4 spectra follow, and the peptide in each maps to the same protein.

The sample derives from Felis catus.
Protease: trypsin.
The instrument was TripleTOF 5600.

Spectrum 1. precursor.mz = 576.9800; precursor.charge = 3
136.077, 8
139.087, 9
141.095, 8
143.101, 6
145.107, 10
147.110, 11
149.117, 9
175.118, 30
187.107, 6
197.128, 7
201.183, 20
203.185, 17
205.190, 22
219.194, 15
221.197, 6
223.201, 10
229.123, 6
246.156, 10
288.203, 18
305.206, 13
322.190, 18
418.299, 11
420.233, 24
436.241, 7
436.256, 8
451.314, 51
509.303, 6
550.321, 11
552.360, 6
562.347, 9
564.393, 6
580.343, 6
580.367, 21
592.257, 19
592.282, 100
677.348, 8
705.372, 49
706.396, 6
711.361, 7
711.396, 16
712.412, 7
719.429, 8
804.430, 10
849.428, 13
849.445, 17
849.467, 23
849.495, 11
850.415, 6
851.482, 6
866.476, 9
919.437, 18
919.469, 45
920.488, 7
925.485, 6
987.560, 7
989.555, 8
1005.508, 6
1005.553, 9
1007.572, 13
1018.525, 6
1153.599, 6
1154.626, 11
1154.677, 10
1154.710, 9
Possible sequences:
- [iTRAQ8plex]-DGDIVDVMEK[iTRAQ8plex] (0.99)
Interpreted peaks:
136.077, 8 = ?
139.087, 9 = ?
141.095, 8 = ?
143.101, 6 = ?
145.107, 10 = ?
147.110, 11 = ?
149.117, 9 = ?
175.118, 30 = ?
187.107, 6 = ?
197.128, 7 = ?
201.183, 20 = ?
203.185, 17 = ?
205.190, 22 = ?
219.194, 15 = ?
221.197, 6 = ?
223.201, 10 = ?
229.123, 6 = ?
246.156, 10 = ?
288.203, 18 = ?
305.206, 13 = ?
322.190, 18 = ?
418.299, 11 = ?
420.233, 24 = b1
436.241, 7 = ?
436.256, 8 = ?
451.314, 51 = y1
509.303, 6 = ?
550.321, 11 = ?
552.360, 6 = ?
562.347, 9 = y2-H2O
564.393, 6 = ?
580.343, 6 = ?
580.367, 21 = y2
592.257, 19 = ?
592.282, 100 = b3
677.348, 8 = ?
705.372, 49 = b4
706.396, 6 = ?
711.361, 7 = ?
711.396, 16 = y3
712.412, 7 = ?
719.429, 8 = ?
804.430, 10 = b5
849.428, 13 = ?
849.445, 17 = ?
849.467, 23 = ?
849.495, 11 = ?
850.415, 6 = ?
851.482, 6 = ?
866.476, 9 = ?
919.437, 18 = ?
919.469, 45 = b6
920.488, 7 = ?
925.485, 6 = y5
987.560, 7 = ?
989.555, 8 = ?
1005.508, 6 = ?
1005.553, 9 = ?
1007.572, 13 = ?
1018.525, 6 = b7
1153.599, 6 = ?
1154.626, 11 = ?
1154.677, 10 = ?
1154.710, 9 = ?

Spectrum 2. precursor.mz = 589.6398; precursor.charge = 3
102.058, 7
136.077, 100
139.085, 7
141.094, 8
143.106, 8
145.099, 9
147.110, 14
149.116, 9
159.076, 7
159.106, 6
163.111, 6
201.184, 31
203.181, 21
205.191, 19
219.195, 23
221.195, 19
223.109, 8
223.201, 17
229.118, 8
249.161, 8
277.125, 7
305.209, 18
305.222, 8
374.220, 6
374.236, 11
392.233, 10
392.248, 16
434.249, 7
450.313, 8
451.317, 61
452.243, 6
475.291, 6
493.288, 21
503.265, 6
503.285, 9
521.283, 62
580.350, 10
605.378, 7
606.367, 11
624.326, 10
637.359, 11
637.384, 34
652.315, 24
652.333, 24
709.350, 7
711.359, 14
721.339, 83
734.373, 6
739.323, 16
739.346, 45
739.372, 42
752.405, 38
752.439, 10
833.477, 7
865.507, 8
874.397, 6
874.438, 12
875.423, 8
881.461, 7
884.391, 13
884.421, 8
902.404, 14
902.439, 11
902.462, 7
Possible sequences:
- [iTRAQ8plex]-SEMSYIDGEK[iTRAQ8plex] (0.99)
Interpreted peaks:
102.058, 7 = ?
136.077, 100 = imm Y
139.085, 7 = ?
141.094, 8 = ?
143.106, 8 = ?
145.099, 9 = ?
147.110, 14 = ?
149.116, 9 = ?
159.076, 7 = ?
159.106, 6 = ?
163.111, 6 = ?
201.184, 31 = ?
203.181, 21 = ?
205.191, 19 = ?
219.195, 23 = ?
221.195, 19 = ?
223.109, 8 = ?
223.201, 17 = ?
229.118, 8 = int(ID)
249.161, 8 = ?
277.125, 7 = ?
305.209, 18 = ?
305.222, 8 = ?
374.220, 6 = ?
374.236, 11 = ?
392.233, 10 = ?
392.248, 16 = b1
434.249, 7 = ?
450.313, 8 = ?
451.317, 61 = y1
452.243, 6 = ?
475.291, 6 = ?
493.288, 21 = a2
503.265, 6 = ?
503.285, 9 = b2-H2O
521.283, 62 = b2
580.350, 10 = y2
605.378, 7 = ?
606.367, 11 = ?
624.326, 10 = a3
637.359, 11 = ?
637.384, 34 = y3
652.315, 24 = ?
652.333, 24 = b3
709.350, 7 = ?
711.359, 14 = ?
721.339, 83 = b4-H2O
734.373, 6 = ?
739.323, 16 = ?
739.346, 45 = ?
739.372, 42 = b4
752.405, 38 = y4
752.439, 10 = ?
833.477, 7 = ?
865.507, 8 = y5
874.397, 6 = ?
874.438, 12 = a5
875.423, 8 = ?
881.461, 7 = ?
884.391, 13 = ?
884.421, 8 = b5-H2O
902.404, 14 = ?
902.439, 11 = b5
902.462, 7 = ?

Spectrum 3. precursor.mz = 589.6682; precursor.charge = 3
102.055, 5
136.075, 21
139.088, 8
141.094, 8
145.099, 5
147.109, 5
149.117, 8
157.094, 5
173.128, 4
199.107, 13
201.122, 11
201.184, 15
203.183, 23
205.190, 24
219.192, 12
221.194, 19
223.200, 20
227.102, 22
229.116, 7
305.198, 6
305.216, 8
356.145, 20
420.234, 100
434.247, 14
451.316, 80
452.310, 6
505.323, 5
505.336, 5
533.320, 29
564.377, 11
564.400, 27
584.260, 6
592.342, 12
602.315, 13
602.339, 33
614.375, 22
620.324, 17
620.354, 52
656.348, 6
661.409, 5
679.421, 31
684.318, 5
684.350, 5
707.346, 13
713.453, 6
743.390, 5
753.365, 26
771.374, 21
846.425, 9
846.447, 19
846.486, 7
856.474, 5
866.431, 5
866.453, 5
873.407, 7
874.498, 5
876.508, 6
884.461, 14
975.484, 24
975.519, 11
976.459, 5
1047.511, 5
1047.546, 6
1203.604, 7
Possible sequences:
- [iTRAQ8plex]-DISPEEIDLK[iTRAQ8plex] (0.99)
Interpreted peaks:
102.055, 5 = imm E
136.075, 21 = ?
139.088, 8 = ?
141.094, 8 = ?
145.099, 5 = ?
147.109, 5 = ?
149.117, 8 = ?
157.094, 5 = ?
173.128, 4 = int(IS-CO)
199.107, 13 = int(PE-CO)
201.122, 11 = int(IS)
201.184, 15 = ?
203.183, 23 = ?
205.190, 24 = ?
219.192, 12 = ?
221.194, 19 = ?
223.200, 20 = ?
227.102, 22 = int(PE)
229.116, 7 = int(ID)
305.198, 6 = ?
305.216, 8 = ?
356.145, 20 = int(PEE)
420.234, 100 = b1
434.247, 14 = ?
451.316, 80 = y1
452.310, 6 = ?
505.323, 5 = a2
505.336, 5 = ?
533.320, 29 = b2
564.377, 11 = ?
564.400, 27 = y2
584.260, 6 = ?
592.342, 12 = ?
602.315, 13 = ?
602.339, 33 = b3-H2O
614.375, 22 = ?
620.324, 17 = ?
620.354, 52 = b3
656.348, 6 = ?
661.409, 5 = y3-H2O
679.421, 31 = y3
684.318, 5 = ?
684.350, 5 = ?
707.346, 13 = ?
713.453, 6 = ?
743.390, 5 = ?
753.365, 26 = ?
771.374, 21 = ?
846.425, 9 = ?
846.447, 19 = b5
846.486, 7 = ?
856.474, 5 = ?
866.431, 5 = ?
866.453, 5 = ?
873.407, 7 = ?
874.498, 5 = ?
876.508, 6 = ?
884.461, 14 = ?
975.484, 24 = b6
975.519, 11 = ?
976.459, 5 = ?
1047.511, 5 = ?
1047.546, 6 = ?
1203.604, 7 = b8

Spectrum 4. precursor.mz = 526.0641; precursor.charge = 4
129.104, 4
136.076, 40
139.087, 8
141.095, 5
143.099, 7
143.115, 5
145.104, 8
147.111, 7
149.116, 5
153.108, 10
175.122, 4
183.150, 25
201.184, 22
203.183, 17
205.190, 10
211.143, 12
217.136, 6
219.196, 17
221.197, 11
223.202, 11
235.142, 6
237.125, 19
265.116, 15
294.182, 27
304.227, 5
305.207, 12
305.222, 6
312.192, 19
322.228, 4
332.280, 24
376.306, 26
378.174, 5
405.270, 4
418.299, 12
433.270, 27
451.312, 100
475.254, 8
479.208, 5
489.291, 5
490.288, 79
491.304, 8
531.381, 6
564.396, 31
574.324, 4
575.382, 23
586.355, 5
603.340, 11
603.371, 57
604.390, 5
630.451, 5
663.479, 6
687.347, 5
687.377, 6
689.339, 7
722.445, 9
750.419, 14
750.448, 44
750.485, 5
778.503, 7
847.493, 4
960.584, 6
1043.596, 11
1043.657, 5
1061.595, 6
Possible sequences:
- [iTRAQ8plex]-QGIFPITYVDVIK[iTRAQ8plex] (0.99)
Interpreted peaks:
129.104, 4 = ?
136.076, 40 = imm Y
139.087, 8 = ?
141.095, 5 = ?
143.099, 7 = ?
143.115, 5 = ?
145.104, 8 = ?
147.111, 7 = ?
149.116, 5 = ?
153.108, 10 = ?
175.122, 4 = ?
183.150, 25 = ?
201.184, 22 = ?
203.183, 17 = ?
205.190, 10 = ?
211.143, 12 = int(PI)
217.136, 6 = ?
219.196, 17 = ?
221.197, 11 = ?
223.202, 11 = ?
235.142, 6 = ?
237.125, 19 = ?
265.116, 15 = int(TY)
294.182, 27 = int(PIT-H2O)
304.227, 5 = ?
305.207, 12 = ?
305.222, 6 = ?
312.192, 19 = int(PIT)
322.228, 4 = ?
332.280, 24 = ?
376.306, 26 = ?
378.174, 5 = ?
405.270, 4 = a1
418.299, 12 = ?
433.270, 27 = b1
451.312, 100 = y1
475.254, 8 = int(PITY)
479.208, 5 = int(TYVD)
489.291, 5 = ?
490.288, 79 = b2
491.304, 8 = ?
531.381, 6 = ?
564.396, 31 = y2
574.324, 4 = int(PITYV)
575.382, 23 = a3
586.355, 5 = b3-NH3
603.340, 11 = ?
603.371, 57 = b3
604.390, 5 = ?
630.451, 5 = ?
663.479, 6 = y3
687.347, 5 = ?
687.377, 6 = ?
689.339, 7 = ?
722.445, 9 = a4
750.419, 14 = ?
750.448, 44 = b4
750.485, 5 = ?
778.503, 7 = y4
847.493, 4 = b5
960.584, 6 = b6
1043.596, 11 = b7-H2O
1043.657, 5 = ?
1061.595, 6 = ?

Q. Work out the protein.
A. Sorbin and SH3 domain containing 1 (SORBS1, A0ABI7WUS8).

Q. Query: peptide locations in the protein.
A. SEMSYIDGEK (657-666), DISPEEIDLK (730-739), QGIFPITYVDVIK (1091-1103), DGDIVDVMEK (1450-1459).

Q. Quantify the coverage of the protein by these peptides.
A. 3% of the protein: 43 of 1488 residues.